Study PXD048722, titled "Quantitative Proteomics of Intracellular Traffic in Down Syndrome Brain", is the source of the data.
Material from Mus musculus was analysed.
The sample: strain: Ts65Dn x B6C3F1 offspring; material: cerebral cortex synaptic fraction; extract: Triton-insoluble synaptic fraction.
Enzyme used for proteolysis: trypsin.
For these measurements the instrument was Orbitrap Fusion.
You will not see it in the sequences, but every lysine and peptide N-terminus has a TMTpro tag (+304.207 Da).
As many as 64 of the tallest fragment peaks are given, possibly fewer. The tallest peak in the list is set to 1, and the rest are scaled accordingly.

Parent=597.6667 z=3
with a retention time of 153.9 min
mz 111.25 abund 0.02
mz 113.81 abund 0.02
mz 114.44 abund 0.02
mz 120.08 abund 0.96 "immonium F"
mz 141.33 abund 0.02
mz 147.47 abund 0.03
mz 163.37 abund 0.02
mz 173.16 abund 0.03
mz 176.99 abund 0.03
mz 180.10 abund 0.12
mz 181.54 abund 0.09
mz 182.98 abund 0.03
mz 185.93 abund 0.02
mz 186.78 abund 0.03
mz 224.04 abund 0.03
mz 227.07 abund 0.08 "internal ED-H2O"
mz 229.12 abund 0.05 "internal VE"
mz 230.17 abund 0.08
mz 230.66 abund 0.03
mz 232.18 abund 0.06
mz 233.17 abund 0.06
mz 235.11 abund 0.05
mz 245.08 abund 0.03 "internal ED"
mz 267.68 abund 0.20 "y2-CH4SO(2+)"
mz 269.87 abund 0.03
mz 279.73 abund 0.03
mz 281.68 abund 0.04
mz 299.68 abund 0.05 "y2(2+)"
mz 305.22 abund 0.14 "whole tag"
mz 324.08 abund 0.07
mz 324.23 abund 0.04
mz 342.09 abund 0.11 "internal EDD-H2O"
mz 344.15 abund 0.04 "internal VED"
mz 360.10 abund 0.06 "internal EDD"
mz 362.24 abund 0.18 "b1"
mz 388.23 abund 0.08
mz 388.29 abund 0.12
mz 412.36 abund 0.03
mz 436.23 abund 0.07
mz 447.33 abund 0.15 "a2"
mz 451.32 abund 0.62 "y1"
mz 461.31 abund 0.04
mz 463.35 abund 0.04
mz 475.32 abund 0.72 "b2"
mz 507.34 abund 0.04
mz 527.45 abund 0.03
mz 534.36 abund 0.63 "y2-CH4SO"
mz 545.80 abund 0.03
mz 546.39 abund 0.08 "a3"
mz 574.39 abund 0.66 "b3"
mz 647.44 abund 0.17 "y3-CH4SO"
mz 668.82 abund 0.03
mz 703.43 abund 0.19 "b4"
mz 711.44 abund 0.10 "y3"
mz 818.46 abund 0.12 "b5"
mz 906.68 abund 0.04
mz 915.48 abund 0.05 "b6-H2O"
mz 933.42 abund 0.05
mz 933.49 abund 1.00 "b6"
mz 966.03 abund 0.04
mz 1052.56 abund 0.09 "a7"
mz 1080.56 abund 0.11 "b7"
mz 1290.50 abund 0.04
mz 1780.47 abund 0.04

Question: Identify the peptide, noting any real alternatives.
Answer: {"GLVEDDFLM(+15.99)K": "99%"}

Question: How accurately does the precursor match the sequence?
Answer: By calculation the m/z is 597.6666, which means an error of +0.1 ppm.

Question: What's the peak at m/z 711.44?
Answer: m/z 711.44: y3, the last 3 residues (LMK), charge 1+.

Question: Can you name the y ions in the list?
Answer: y1, y2 and y3.